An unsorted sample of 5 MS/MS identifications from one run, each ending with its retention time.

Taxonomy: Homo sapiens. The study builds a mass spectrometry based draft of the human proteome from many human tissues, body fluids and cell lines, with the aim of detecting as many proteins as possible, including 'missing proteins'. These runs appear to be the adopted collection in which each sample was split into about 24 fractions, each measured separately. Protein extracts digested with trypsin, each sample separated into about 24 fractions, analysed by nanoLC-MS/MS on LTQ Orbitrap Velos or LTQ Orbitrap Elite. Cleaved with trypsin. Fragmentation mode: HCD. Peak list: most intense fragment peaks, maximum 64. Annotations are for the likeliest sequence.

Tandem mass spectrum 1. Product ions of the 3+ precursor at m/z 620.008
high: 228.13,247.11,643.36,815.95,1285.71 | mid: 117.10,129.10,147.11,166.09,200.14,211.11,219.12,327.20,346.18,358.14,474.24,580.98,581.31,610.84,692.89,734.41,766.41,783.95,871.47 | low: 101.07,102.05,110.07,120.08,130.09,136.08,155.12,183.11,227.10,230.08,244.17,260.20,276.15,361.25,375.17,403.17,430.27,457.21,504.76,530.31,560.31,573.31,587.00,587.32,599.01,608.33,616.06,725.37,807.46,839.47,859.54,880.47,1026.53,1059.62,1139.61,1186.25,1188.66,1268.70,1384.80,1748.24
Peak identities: 147.11 -> y1 +K, 260.20 -> y2 +L, 361.25 -> y3 +T, 859.54 -> y8, 430.27 -> y8++, 1059.62 -> y10 +AE, 530.31 -> y10++, 1188.66 -> y11 +E, 1285.71 -> y12 +P, 643.36 -> y12++, 1384.80 -> y13 +V, 692.89 -> y13++, 766.41 -> y14++ +M[Oxidation], 815.95 -> y15++ +V, 228.13 -> b2 +VQ, 327.20 -> b3 +V, 474.24 -> b4 +M[Oxidation], 573.31 -> b5 +V, 129.10 -> y1-H2O, 130.09 -> y1-NH3, 1268.70 -> y12-NH3, 734.41 -> y14-CH4SO++, 783.95 -> y15-CH4SO++, 871.47 -> y16-NH3++, 211.11 -> b2-NH3, 457.21 -> b4-NH3, 200.14 -> a2, 219.12 -> internal VM[Oxidation]-CO, 227.10 -> internal PE, 247.11 -> internal VM[Oxidation], 346.18 -> internal VM[Oxidation]V, 375.17 -> internal QVM[Oxidation], 101.07 -> imm Q, 102.05 -> imm E
Proposed sequence: VQVM[Oxidation]VPEAETRAGLTLK [99%]
Recorded at 36.1 min

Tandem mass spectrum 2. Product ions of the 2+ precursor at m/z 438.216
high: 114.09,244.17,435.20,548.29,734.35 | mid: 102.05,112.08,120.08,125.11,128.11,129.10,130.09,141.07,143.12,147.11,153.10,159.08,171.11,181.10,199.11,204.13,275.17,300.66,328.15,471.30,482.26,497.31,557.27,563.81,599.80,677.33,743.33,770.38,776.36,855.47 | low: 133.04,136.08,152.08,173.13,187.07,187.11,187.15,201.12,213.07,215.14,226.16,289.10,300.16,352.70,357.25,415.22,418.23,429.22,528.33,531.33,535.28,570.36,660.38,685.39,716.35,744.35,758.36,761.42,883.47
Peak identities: 147.11 -> y1 +K, 204.13 -> y2 +G, 275.17 -> y3 +A, 435.20 -> y4 +C[Carbamidomethyl], 548.29 -> y5 +L, 677.33 -> y6 +E, 734.35 -> y7 +G, 199.11 -> b2 +[Acetyl]-VG, 328.15 -> b3 +E, 129.10 -> y1-H2O, 130.09 -> y1-NH3, 187.11 -> y2-NH3, 716.35 -> y7-H2O, 181.10 -> b2-H2O, 114.09 -> a1, 171.11 -> a2, 300.16 -> a3, 159.08 -> internal GE-CO, 187.07 -> internal GE, 102.05 -> imm E, 133.04 -> imm C(cam)
Proposed sequence: [Acetyl]-VGELC[Carbamidomethyl]AGK [99%]
Recorded at 27.0 min

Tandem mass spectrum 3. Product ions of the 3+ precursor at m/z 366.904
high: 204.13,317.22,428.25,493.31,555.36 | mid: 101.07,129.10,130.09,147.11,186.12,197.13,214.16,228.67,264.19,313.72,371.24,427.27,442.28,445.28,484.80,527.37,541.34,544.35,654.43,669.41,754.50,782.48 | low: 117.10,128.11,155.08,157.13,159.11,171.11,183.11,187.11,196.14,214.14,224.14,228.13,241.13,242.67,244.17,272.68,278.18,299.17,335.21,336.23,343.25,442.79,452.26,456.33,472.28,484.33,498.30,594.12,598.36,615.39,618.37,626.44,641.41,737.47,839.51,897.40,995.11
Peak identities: 147.11 -> y1 +K, 204.13 -> y2 +G, 317.22 -> y3 +I, 159.11 -> y3++, 445.28 -> y4 +Q, 544.35 -> y5 +V, 272.68 -> y5++, 442.79 -> y8++ +RLA, 493.31 -> y9++ +T, 371.24 -> b3 +LTR, 186.12 -> b3++, 484.33 -> b4 +L, 242.67 -> b4++, 555.36 -> b5 +A, 278.18 -> b5++, 654.43 -> b6 +V, 782.48 -> b7 +Q, 129.10 -> y1-H2O, 130.09 -> y1-NH3, 187.11 -> y2-NH3, 427.27 -> y4-H2O, 428.25 -> y4-NH3, 484.80 -> y9-NH3++, 197.13 -> b2-H2O, 343.25 -> a3, 456.33 -> a4, 527.37 -> a5, 626.44 -> a6, 754.50 -> a7, 171.11 -> internal AV, 228.13 -> internal VQ, 299.17 -> internal AVQ, 442.28 -> internal TRLA, 101.07 -> imm Q
Proposed sequence: LTRLAVQIGK [99%]
Recorded at 31.3 min

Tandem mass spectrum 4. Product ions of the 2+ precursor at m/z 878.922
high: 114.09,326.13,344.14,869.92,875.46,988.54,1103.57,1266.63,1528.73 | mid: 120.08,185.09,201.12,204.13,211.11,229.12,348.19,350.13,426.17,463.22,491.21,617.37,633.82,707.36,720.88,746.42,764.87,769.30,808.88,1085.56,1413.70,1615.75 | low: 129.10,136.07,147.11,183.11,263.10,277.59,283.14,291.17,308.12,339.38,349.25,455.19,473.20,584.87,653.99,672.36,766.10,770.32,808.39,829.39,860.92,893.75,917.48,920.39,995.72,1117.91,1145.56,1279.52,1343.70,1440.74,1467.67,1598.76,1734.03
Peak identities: 147.11 -> y1 +K, 204.13 -> y2 +G, 291.17 -> y3 +S, 348.19 -> y4 +G, 617.37 -> y6 +RL, 746.42 -> y7 +E, 875.46 -> y8 +E, 988.54 -> y9 +I, 1103.57 -> y10 +D, 1266.63 -> y11 +Y, 633.82 -> y11++, 1413.70 -> y12 +F, 707.36 -> y12++, 1528.73 -> y13 +D, 764.87 -> y13++, 1615.75 -> y14 +S, 808.39 -> y14++, 229.12 -> b2 +[Acetyl]-VS, 344.14 -> b3 +D, 491.21 -> b4 +F, 769.30 -> b6 +YD, 129.10 -> y1-H2O, 1085.56 -> y10-H2O, 211.11 -> b2-H2O, 326.13 -> b3-H2O, 473.20 -> b4-H2O, 114.09 -> a1, 201.12 -> a2, 463.22 -> a4, 869.92 -> parent-H2O++, 263.10 -> internal DF, 350.13 -> internal SDF, 426.17 -> internal DFY, 120.08 -> imm F, 136.07 -> imm Y, 808.88 -> y14++ isotope
Proposed sequence: [Acetyl]-VSDFYDIEERLGSGK [99%]
Recorded at 47.4 min

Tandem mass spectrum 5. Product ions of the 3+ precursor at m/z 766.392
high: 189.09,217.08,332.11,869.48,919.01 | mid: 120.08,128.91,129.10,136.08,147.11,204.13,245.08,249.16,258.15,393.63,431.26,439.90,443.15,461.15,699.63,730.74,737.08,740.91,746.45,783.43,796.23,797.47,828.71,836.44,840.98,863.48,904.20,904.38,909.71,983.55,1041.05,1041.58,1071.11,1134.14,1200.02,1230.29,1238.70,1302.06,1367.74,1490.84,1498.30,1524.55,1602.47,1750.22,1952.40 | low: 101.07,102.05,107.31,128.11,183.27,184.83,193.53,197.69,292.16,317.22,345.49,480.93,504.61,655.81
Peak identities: 147.11 -> y1 +K, 204.13 -> y2 +G, 317.22 -> y3 +L, 431.26 -> y4 +N, 1238.70 -> y10, 1367.74 -> y11 +E, 740.91 -> y12++ +I, 797.47 -> y13++ +L, 840.98 -> y14++ +S, 869.48 -> y15++ +G, 919.01 -> y16++ +V, 983.55 -> y17++ +E, 1041.05 -> y18++ +D, 217.08 -> b2 +SE, 332.11 -> b3 +D, 461.15 -> b4 +E, 129.10 -> y1-H2O, 443.15 -> b4-H2O, 189.09 -> a2, 245.08 -> internal ED, 258.15 -> internal GSL, 102.05 -> imm E, 120.08 -> imm F, 136.08 -> imm Y
Proposed sequence: SEDEVGSLIEYEFRVINLGK [99%]
Recorded at 59.9 min